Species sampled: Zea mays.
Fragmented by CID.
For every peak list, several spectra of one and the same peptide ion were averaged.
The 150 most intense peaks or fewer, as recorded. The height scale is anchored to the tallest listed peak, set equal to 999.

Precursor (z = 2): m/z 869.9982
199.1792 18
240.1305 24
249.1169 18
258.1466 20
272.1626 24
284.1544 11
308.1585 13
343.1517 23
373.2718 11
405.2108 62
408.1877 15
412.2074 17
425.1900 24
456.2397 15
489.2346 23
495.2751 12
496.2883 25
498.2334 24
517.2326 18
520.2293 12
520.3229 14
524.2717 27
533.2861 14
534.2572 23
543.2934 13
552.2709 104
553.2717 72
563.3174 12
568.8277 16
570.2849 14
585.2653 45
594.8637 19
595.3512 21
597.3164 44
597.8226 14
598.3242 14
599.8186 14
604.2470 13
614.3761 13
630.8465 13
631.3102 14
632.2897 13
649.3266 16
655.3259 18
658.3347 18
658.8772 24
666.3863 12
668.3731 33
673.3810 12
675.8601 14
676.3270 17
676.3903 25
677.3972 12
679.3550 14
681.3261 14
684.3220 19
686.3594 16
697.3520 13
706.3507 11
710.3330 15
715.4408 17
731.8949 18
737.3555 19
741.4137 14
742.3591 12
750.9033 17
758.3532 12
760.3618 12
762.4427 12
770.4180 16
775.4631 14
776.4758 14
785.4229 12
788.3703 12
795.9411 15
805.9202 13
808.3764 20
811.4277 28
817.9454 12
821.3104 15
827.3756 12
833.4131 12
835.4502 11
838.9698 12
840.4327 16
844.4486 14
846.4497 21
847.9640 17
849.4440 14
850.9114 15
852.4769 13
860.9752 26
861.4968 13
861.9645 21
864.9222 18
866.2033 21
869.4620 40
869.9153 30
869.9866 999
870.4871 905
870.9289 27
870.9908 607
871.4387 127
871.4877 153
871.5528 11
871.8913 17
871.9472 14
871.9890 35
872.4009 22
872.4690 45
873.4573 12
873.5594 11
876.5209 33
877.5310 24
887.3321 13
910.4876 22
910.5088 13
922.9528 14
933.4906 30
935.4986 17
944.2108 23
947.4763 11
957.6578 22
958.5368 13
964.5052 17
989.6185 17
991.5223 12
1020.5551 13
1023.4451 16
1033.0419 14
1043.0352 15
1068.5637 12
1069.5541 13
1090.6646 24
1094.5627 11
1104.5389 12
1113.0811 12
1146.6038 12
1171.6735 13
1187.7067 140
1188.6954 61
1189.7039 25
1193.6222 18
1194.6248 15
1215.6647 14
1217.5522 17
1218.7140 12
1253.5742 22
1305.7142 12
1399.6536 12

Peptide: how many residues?
14 residues in total.

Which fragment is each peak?
240.13 is b2-H2O | 258.15 is b2 | 405.21 is b3 | 534.26 is b4-H2O | 552.27 is b4 | 553.27 is b4 iso1 | 563.32 is y4 | 631.31 is b5-H2O | 632.29 is b5-NH3 | 649.33 is b5 | 658.88 is y11-H2O++ | 676.39 is y5 | 677.40 is y5 iso1 | 741.41 is y12++ | 775.46 is y6 | 805.92 is y13++ | 846.45 is b7-NH3 | 860.98 is p-H2O++ | 861.50 is p-NH3++ | 869.99 is p++ | 870.49 is p++ iso1 | 870.99 is p++ iso2 | 871.49 is p++ iso3 | 876.52 is y7 | 877.53 is y7 iso1 | 947.48 is b8-NH3 | 964.51 is b8 | 989.62 is y8 | 1090.66 is y9 | 1187.71 is y10 | 1188.70 is y10 iso1 | 1189.70 is y10 iso2

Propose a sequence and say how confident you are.
KEFFPTITVLQIFR 0.99

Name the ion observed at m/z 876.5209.
m/z: 876.5209 | Ion: y7 | Description: the last 7 residues (TVLQIFR), charge 1+